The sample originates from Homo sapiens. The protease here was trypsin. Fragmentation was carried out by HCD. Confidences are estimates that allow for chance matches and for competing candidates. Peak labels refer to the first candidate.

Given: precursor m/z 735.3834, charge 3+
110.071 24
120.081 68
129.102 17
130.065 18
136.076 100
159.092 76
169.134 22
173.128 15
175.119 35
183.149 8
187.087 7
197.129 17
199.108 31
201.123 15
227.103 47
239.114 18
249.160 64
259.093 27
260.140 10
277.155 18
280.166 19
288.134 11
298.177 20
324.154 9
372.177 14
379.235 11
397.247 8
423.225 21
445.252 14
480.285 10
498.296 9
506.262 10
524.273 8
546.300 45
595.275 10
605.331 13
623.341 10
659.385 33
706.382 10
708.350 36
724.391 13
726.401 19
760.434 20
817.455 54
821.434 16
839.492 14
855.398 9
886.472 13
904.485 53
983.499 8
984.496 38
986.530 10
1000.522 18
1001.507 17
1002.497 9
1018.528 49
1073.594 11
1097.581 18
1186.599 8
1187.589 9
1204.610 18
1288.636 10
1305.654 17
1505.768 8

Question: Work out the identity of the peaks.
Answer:
y(1) +R: 175.119
y(4) +NGV: 445.252
y(5) +T: 546.300
y(6) +L: 659.385
y(7) +T: 760.434
y(8) +G: 817.455
y(9) +S: 904.485
y(10) +N: 1018.528
y(11) +W: 1204.610
y(12) +T: 1305.654
y(14) +TV: 1505.768
b(2) +YL: 277.155
y(9)-H2O: 886.472
y(10)-NH3: 1001.507
y(11)-NH3: 1187.589
y(12)-NH3: 1288.636
a(2): 249.160
int PV-CO: 169.134
int VT-CO: 173.128
int PV: 197.129
int PE-CO: 199.108
int VT: 201.123
int PE: 227.103
int TW-CO: 260.140
int PVT-H2O: 280.166
int TW: 288.134
int PVT: 298.177
int PEP: 324.154
int PVTV: 397.247
int PEPV: 423.225
int PVTVT: 498.296
int PEPVT: 524.273
int PEPVTV: 623.341
imm(Y): 136.076
imm(W): 159.092

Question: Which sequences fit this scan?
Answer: YLPEPVTVTWNSGTLTNGVR
Confidence in the match: 0.99
Runners-up: nothing close

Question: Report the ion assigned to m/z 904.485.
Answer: m/z 904.485 is assigned as y(9), that is, the last 9 residues (SGTLTNGVR), charge 1+.

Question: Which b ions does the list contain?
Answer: b2.

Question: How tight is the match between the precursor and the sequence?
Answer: Taking 735.3831 as the calculated m/z, the error equals +0.5 ppm.

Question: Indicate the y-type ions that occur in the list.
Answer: y1, y4, y5, y6, y7, y8, y9, y10, y11, y12 and y14.